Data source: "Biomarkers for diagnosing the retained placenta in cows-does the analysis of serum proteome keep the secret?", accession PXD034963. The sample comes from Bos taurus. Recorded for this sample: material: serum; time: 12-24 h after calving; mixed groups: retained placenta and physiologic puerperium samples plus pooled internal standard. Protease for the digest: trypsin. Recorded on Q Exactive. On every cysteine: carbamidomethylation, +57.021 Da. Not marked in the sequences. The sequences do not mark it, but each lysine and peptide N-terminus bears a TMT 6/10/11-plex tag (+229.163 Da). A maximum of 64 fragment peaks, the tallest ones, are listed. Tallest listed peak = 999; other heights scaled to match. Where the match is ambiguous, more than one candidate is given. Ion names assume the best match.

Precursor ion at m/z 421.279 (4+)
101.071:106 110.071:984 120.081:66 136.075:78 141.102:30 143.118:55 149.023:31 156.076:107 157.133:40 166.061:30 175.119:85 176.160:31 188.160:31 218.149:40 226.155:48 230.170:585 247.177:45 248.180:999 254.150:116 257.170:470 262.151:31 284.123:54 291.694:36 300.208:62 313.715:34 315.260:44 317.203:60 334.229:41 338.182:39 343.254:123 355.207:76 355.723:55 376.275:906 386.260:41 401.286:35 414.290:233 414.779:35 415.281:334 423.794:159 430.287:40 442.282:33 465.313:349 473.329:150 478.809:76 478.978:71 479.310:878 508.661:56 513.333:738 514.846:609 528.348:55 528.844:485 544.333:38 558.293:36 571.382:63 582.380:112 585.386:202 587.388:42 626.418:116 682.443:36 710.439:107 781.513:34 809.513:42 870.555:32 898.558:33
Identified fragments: none
Ranking: no reliable match